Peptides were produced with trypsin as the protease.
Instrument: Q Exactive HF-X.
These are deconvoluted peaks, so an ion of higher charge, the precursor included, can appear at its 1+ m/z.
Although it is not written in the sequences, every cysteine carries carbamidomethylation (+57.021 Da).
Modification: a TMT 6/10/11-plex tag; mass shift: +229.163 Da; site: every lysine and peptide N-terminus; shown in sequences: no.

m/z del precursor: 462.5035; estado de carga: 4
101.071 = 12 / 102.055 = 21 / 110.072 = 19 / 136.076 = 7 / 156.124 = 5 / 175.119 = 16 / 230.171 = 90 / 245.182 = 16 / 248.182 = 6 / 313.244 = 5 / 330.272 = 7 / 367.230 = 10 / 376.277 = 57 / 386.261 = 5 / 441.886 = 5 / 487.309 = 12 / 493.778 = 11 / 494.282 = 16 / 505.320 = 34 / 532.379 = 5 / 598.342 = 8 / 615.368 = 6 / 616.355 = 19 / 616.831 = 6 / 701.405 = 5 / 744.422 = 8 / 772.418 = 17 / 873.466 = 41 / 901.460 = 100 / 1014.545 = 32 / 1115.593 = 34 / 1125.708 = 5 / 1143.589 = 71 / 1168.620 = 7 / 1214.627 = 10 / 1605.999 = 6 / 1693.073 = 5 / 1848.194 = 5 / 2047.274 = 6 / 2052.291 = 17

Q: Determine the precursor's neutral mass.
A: Computed: 1845.985 Da. Method: (m/z − 1.00728) × 4.

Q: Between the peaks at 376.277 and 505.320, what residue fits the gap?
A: gap=129.043; residue=glutamate (E); residue mass=129.043

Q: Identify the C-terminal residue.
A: Lysine, symbol K.

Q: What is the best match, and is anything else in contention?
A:
* QREEEIEAQEK 99%

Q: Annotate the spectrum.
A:
y1: 376.277
y2: 505.320
b4: 772.418
b5: 901.460
b6: 1014.545
b7: 1143.589
b8: 1214.627
y2-18: 487.309
y3-18: 615.368
y3-17: 616.355
a4: 744.422
a5: 873.466
a7: 1115.593
immonium Q: 101.071
immonium E: 102.055
tag ion: 230.171

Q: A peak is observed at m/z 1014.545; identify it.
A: The annotation at m/z 1014.545 is b6, which stands for the first 6 residues (QREEEI), charge 1+.

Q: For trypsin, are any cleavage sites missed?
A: 1 skipped, after R2.

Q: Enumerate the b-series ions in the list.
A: b4, b5, b6, b7 and b8.

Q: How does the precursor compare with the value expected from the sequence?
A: Since the calculated m/z is 462.5032, the error works out to +0.6 ppm.